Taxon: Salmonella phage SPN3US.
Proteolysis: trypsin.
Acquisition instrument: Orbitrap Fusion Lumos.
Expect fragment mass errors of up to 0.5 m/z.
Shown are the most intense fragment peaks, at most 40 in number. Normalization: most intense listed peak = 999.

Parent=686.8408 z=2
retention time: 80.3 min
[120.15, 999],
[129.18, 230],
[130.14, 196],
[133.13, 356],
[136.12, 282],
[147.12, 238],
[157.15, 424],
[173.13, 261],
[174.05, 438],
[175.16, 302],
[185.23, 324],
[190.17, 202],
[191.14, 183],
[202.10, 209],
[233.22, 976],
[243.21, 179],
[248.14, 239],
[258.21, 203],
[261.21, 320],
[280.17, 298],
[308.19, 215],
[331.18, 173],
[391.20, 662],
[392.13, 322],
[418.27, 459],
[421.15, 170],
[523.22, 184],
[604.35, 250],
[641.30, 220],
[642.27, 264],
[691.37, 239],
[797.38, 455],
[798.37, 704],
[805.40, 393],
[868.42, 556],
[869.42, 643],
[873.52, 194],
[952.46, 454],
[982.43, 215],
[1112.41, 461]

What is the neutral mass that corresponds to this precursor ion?
Neutral mass = 2 × (m/z − 1.00728) = 1371.667 Da.

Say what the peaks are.
120.15,F immonium
233.22,a2
1112.41,y9
418.27,y4
952.46,y8
805.40,y7
261.21,b2
604.35,y5
248.14,y2
691.37,y6
147.12,y1
129.18,y1-H2O
243.21,b2-H2O
421.15,b3

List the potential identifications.
* LFC(cam)FNSWGLTK (99%)

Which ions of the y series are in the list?
y1, y2, y4, y5, y6, y7, y8 and y9.

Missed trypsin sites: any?
No, none.

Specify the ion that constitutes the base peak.
m/z 120.15: F immonium, the immonium ion of phenylalanine.